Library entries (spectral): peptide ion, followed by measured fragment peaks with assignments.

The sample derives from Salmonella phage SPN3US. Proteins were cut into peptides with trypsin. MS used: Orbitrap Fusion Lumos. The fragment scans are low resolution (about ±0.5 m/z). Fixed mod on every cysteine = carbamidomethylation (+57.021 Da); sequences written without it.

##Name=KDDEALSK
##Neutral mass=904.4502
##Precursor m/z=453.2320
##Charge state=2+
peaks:
{110.17, 6} {129.09, 88} [y1-18] {130.13, 24} {147.08, 48} [y1] {157.16, 8}
{175.16, 5} {181.24, 4} {185.13, 5} {198.13, 6} {199.14, 12}
{201.21, 5} {209.21, 13} {210.15, 4} {216.20, 23} [a2 or y2-18] {226.10, 6} [b2-18]
{227.13, 12} [b2-17] {231.11, 4} {234.21, 69} [y2] {235.16, 4} {244.25, 10} [b2]
{245.15, 4} {251.17, 3} {305.14, 5} {312.33, 3} {316.16, 16}
{323.20, 6} {329.25, 4} [y3-18] {338.22, 5} {341.18, 4} [b3-18] {342.23, 7} [b3-17]
{347.28, 17} [y3] {348.28, 3} {359.19, 11} [b3] {360.12, 20} {408.37, 5}
{413.07, 6} {418.32, 15} [y4] {425.21, 8} {427.19, 5} {431.11, 34}
{435.46, 21} {436.38, 16} {444.81, 75} {471.12, 4} [b4-17] {488.34, 6} [b4]
{514.29, 4} {516.20, 5} {529.30, 6} [y5-18] {541.28, 4} [b5-18] {542.30, 18} [b5-17]
{544.25, 9} {547.31, 16} [y5] {559.25, 17} [b5] {627.24, 6} {631.24, 5}
{644.43, 13} [y6-18 or a6] {655.35, 7} [b6-17] {662.36, 26} [y6] {672.26, 17} [b6] {722.41, 6}
{741.42, 4} [b7-18] {759.44, 14} [b7] {777.36, 100} [y7] {778.37, 14} [y7 isotope]
Estimated probability: 0.99

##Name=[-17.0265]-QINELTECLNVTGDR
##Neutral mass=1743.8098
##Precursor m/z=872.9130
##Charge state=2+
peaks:
{120.17, 12} {129.15, 12} {136.19, 11} {169.06, 7} {171.08, 7}
{175.20, 37} [y1] {183.12, 7} {185.24, 9} {187.07, 7} {197.23, 23} [a2]
{213.25, 10} {215.24, 16} {216.17, 9} {225.05, 11} [b2] {226.08, 23}
{244.14, 77} {245.13, 7} {258.14, 8} {290.26, 7} [y2] {311.19, 10} [a3]
{312.19, 7} {326.23, 9} {339.21, 77} [b3] {340.22, 9} {344.29, 8}
{347.22, 34} [y3] {357.24, 20} {368.22, 8} {391.19, 12} {431.21, 7} [y4-17]
{440.26, 22} [a4] {448.20, 83} [y4] {450.31, 7} [b4-18] {451.24, 25} [b4-17] {468.19, 100} [b4]
{469.15, 10} [b4 isotope] {517.43, 7} {536.29, 7} {547.27, 16} [y5] {548.34, 13}
{553.35, 11} [a5] {581.34, 25} [b5] {582.40, 7} [b5 isotope] {629.47, 9} {661.37, 57} [y6]
{662.46, 7} [y6 isotope] {664.31, 26} [b6-18] {665.27, 8} {682.35, 22} [b6] {706.09, 8}
{774.51, 23} [y7] {775.49, 9} [y7 isotope] {787.61, 7} {793.49, 12} [b7-18] {934.43, 53} [y8]
{935.52, 12} [y8 isotope] {940.43, 7} {1027.49, 14} {1046.64, 9} {1063.53, 52} [y9]
{1140.56, 12} {1164.56, 76} [y10] {1165.61, 20} [y10 isotope] {1277.75, 15} [y11]
Estimated probability: 0.99

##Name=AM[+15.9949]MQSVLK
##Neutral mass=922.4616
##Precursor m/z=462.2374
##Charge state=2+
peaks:
{104.18, 4} [immonium M] {110.16, 7} {120.24, 7} {127.20, 10} {129.21, 24} [y1-18]
{130.19, 21} {136.27, 11} {138.17, 100} {147.19, 34} [y1] {155.18, 20}
{159.17, 4} {175.23, 8} {185.20, 5} {187.16, 6} {199.27, 4}
{201.18, 11} [b2-18] {202.14, 21} [b2-17] {203.26, 6} {219.18, 27} [b2] {227.29, 4}
{242.27, 6} [y2-18] {243.22, 4} {260.30, 37} [y2] {278.18, 5} {286.31, 7}
{287.24, 5} {297.26, 4} {298.23, 5} {315.27, 8} {329.22, 13}
{341.12, 5} {343.24, 4} {347.19, 12} {353.48, 6} {359.20, 15} [y3]
{363.29, 4} {386.25, 4} {391.23, 6} {394.94, 30} {400.27, 5}
{407.26, 4} {408.43, 4} {411.29, 4} {418.29, 7} {421.64, 4}
{426.81, 8} [y7^2+] {428.30, 20} [y4-18] {429.18, 7} [y4-18 isotope] {430.38, 31} {434.29, 4}
{444.34, 6} {445.30, 4} {446.28, 30} [y4] {453.63, 4} {501.27, 5}
{556.39, 5} [y5-18] {557.41, 11} [y5-17] {574.41, 16} [y5] {600.44, 9} {695.36, 5}
{705.45, 67} [y6] {706.42, 9} [y6 isotope] {713.40, 4} {715.44, 4}
Estimated probability: 0.99

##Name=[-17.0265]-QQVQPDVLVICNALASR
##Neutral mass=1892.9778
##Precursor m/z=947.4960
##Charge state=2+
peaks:
{110.15, 24} {120.16, 24} {136.14, 18} {147.20, 16} {169.12, 14}
{175.14, 25} [y1] {183.17, 15} {185.21, 19} {213.22, 28} {214.22, 16}
{228.21, 50} {240.17, 28} [b2] {244.11, 26} [y2-18] {249.17, 29} {262.21, 19} [y2]
{277.20, 22} {284.26, 20} {311.26, 31} [a3] {312.15, 33} {326.36, 17}
{328.21, 16} {333.21, 22} [y3] {339.20, 58} [b3] {340.20, 15} {341.20, 16}
{346.24, 20} {356.13, 30} {357.21, 23} {358.24, 16} {385.28, 14}
{399.31, 16} {423.20, 18} {425.28, 31} {427.18, 14} {467.19, 43} [b4]
{524.28, 22} {631.33, 16} [y6] {635.36, 14} {714.47, 31} [y13^2+] {769.52, 22}
{778.46, 30} [b7 or y14^2+] {791.42, 45} [y7] {856.47, 14} {890.78, 16} {891.44, 20} [b8]
{904.45, 100} [y8] {905.47, 16} [y8 isotope] {913.56, 14} {915.58, 16} {919.82, 21}
{926.12, 31} {929.42, 28} {931.48, 25} {935.41, 15} {938.56, 16} [parent-18^2+]
{941.44, 47} {942.61, 16} {951.68, 16} {1003.54, 47} [y9] {1116.65, 46} [y10]
{1127.63, 16} {1143.23, 14} {1215.69, 15} [y11] {1427.73, 27} [y13]
Estimated probability: 0.99

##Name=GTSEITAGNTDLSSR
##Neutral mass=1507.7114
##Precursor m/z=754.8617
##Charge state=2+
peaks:
{110.19, 7} {129.19, 6} {147.13, 5} {159.22, 7} [b2] {173.19, 9}
{175.14, 8} [y1] {199.17, 9} {210.23, 9} {215.22, 6} {217.18, 14}
{228.17, 15} [b3-18] {234.19, 6} {275.21, 4} {311.19, 5} {312.19, 6}
{327.31, 6} {329.18, 8} {330.24, 10} {339.18, 14} {345.23, 5}
{347.24, 7} [a4] {349.24, 10} [y3] {357.18, 24} [b4-18] {375.22, 21} [b4] {390.29, 5}
{424.35, 5} {440.24, 7} {442.29, 5} {443.31, 5} {448.27, 5}
{452.26, 9} {458.33, 6} {460.30, 10} [a5] {462.37, 23} [y4] {470.25, 7} [b5-18]
{488.30, 5} [b5] {511.28, 6} [y10^2+] {526.35, 7} {529.29, 6} {559.47, 5}
{571.37, 5} [b6-18] {573.40, 7} {577.36, 8} [y5] {595.33, 6} {599.80, 6}
{624.40, 5} {660.42, 5} {678.52, 9} [y6] {694.41, 6} {722.79, 4}
{737.41, 6} {746.44, 10} {792.49, 11} [y7] {815.52, 11} {849.47, 64} [y8]
{850.44, 12} [y8 isotope] {914.68, 5} {920.46, 54} [y9] {921.46, 8} [y9 isotope] {936.46, 5}
{1004.52, 5} [y10-17] {1021.55, 100} [y10] {1022.61, 15} [y10 isotope] {1134.63, 19} [y11]
Estimated probability: 0.99